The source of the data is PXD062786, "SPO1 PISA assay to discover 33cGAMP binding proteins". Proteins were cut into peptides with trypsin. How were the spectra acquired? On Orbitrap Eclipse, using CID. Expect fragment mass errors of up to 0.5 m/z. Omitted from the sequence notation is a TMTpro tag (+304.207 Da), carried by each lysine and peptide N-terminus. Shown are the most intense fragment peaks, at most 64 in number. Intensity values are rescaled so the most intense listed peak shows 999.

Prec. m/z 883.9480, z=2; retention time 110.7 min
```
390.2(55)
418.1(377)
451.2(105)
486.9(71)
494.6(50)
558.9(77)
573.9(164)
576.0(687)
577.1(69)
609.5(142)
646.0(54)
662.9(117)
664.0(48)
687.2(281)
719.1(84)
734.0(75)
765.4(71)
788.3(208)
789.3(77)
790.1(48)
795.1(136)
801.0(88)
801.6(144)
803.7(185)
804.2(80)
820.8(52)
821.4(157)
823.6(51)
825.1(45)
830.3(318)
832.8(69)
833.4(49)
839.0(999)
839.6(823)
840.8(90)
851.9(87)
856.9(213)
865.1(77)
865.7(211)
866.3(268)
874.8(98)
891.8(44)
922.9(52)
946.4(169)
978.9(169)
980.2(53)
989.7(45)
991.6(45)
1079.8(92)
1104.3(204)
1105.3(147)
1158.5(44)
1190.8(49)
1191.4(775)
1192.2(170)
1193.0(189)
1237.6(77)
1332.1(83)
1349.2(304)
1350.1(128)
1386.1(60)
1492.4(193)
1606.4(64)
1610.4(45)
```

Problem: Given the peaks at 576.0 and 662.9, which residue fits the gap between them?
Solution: That is a gap of 86.9, so it matches serine (S) (residue mass 87.0).

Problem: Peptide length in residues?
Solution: Length: 16 residues.

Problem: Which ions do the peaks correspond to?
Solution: [(576.0, "y6"), (662.9, "y7"), (1193.0, "y13"), (1349.2, "y15"), (418.1, "b1"), (687.2, "b4"), (788.3, "b5"), (1104.3, "b9"), (1191.4, "b10"), (1492.4, "b13"), (1606.4, "b14"), (558.9, "y6-NH3"), (646.0, "y7-NH3"), (390.2, "a1"), (874.8, "p-H2O 2+"), (577.1, "y6 13C"), (664.0, "y7 13C"), (789.3, "b5 13C"), (1105.3, "b9 13C"), (1192.2, "b10 13C"), (1350.1, "y15 13C")]

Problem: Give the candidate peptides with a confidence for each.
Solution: {"IGVLTSGGDSPGM[Oxidation]NAA": "98%"}